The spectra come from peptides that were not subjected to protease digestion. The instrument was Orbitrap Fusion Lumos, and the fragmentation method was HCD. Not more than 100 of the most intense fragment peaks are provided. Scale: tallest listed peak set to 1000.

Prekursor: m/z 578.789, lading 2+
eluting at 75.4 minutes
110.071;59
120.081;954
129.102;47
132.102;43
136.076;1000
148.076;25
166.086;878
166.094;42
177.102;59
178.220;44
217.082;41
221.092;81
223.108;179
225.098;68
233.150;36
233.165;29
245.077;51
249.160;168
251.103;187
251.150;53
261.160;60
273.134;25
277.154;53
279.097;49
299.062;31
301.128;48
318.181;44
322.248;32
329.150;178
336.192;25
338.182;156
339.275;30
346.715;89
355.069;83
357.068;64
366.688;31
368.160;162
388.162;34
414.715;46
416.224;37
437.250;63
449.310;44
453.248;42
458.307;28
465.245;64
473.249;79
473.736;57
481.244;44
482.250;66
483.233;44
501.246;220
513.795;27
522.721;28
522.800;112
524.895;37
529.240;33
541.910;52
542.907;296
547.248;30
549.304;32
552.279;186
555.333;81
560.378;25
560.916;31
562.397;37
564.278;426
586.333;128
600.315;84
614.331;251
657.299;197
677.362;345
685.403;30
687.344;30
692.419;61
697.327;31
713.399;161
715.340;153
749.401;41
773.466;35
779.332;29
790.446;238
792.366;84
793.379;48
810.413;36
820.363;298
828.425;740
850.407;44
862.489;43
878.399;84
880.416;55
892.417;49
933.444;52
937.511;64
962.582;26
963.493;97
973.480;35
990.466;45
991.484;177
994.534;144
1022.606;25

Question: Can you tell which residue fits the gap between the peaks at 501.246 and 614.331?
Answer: The spacing of 113.085 matches leucine or isoleucine (L/I), whose residue mass is 113.084.

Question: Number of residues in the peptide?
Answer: The peptide is 9 residues long.

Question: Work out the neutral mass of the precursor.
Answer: First m/z − 1.00728, then × 2: 1155.563 Da.

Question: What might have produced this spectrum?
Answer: LYSHLVDYF
Posterior probability: 99%

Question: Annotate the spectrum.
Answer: {"imm. H": 110.071, "imm. F": 120.081, "imm. Y": 136.076, "y1-H2O": 148.076, "y1": 166.086, "YS-CO internal": 223.108, "SH internal": 225.098, "a2": 249.160, "YS internal": 251.103, "HL internal": 251.150, "b2": 277.154, "DY internal": 279.097, "y2": 329.150, "a3": 336.192, "SHL internal": 338.182, "YSH internal": 388.162, "b7++": 414.715, "SHLV internal": 437.250, "HLVD internal": 465.245, "a4": 473.249, "b4-H2O": 483.233, "b4": 501.246, "a5": 586.333, "b5": 614.331, "a6": 685.403, "b6": 713.399, "b7-H2O": 810.413, "b7": 828.425, "y7": 880.416, "a8": 963.493, "b8-H2O": 973.480, "b8": 991.484}

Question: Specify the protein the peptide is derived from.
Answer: Guanine nucleotide-binding protein subunit alpha-11 (GNA11, P29992), residues 284 to 292.

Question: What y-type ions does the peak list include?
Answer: y1, y2 and y7.